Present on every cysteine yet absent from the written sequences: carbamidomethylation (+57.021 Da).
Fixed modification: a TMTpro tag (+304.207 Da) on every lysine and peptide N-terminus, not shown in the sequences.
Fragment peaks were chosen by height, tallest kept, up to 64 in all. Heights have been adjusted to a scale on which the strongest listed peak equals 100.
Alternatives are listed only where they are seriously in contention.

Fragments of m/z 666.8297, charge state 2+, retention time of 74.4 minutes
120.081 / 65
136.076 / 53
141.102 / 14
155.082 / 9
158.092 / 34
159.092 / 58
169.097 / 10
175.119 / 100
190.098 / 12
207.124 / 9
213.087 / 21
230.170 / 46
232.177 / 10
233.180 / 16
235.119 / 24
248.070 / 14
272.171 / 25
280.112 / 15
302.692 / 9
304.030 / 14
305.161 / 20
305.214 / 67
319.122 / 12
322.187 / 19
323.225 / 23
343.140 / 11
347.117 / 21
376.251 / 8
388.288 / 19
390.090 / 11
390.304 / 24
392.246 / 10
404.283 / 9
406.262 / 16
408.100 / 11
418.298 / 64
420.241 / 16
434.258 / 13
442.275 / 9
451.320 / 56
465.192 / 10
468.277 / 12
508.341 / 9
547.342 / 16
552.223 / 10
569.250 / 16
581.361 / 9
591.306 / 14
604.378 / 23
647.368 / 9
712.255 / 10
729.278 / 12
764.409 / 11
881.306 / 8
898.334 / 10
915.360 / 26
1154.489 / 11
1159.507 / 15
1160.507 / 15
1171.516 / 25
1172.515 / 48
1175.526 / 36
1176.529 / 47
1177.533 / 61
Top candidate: LWCSCFR
Probability: 99%
Mass error: +0.7 ppm
Backbone bonds with an ion: 5 of 6
Fragment annotation:
120.081 / 65 "immonium F"
136.076 / 53 "unknown"
141.102 / 14 "unknown"
155.082 / 9 "unknown"
158.092 / 34 "y1-NH3"
159.092 / 58 "immonium W"
169.097 / 10 "unknown"
175.119 / 100 "y1"
190.098 / 12 "unknown"
207.124 / 9 "unknown"
213.087 / 21 "unknown"
230.170 / 46 "unknown"
232.177 / 10 "unknown"
233.180 / 16 "unknown"
235.119 / 24 "unknown"
248.070 / 14 "unknown"
272.171 / 25 "unknown"
280.112 / 15 "unknown"
302.692 / 9 "unknown"
304.030 / 14 "unknown"
305.161 / 20 "y2-NH3"
305.214 / 67 "cleaved tag"
319.122 / 12 "unknown"
322.187 / 19 "y2"
323.225 / 23 "unknown"
343.140 / 11 "unknown"
347.117 / 21 "unknown"
376.251 / 8 "unknown"
388.288 / 19 "unknown"
390.090 / 11 "internal CSC-H2O"
390.304 / 24 "a1"
392.246 / 10 "unknown"
404.283 / 9 "unknown"
406.262 / 16 "unknown"
408.100 / 11 "internal CSC"
418.298 / 64 "b1"
420.241 / 16 "unknown"
434.258 / 13 "unknown"
442.275 / 9 "unknown"
451.320 / 56 "unknown"
465.192 / 10 "y3-NH3"
468.277 / 12 "unknown"
508.341 / 9 "unknown"
547.342 / 16 "unknown"
552.223 / 10 "y4-NH3"
569.250 / 16 "y4"
581.361 / 9 "unknown"
591.306 / 14 "unknown"
604.378 / 23 "b2"
647.368 / 9 "unknown"
712.255 / 10 "y5-NH3"
729.278 / 12 "y5"
764.409 / 11 "b3"
881.306 / 8 "unknown"
898.334 / 10 "y6-NH3"
915.360 / 26 "y6"
1154.489 / 11 "unknown"
1159.507 / 15 "unknown"
1160.507 / 15 "unknown"
1171.516 / 25 "unknown"
1172.515 / 48 "unknown"
1175.526 / 36 "unknown"
1176.529 / 47 "unknown"
1177.533 / 61 "unknown"

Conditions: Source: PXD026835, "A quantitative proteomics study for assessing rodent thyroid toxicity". Source species: Rattus norvegicus. Sample conditions: strain: Wistar (RjHan:WI), male; material: liver; fraction: 2. The proteins were cleaved with trypsin. Which instrument and fragmentation? Q Exactive HF and HCD.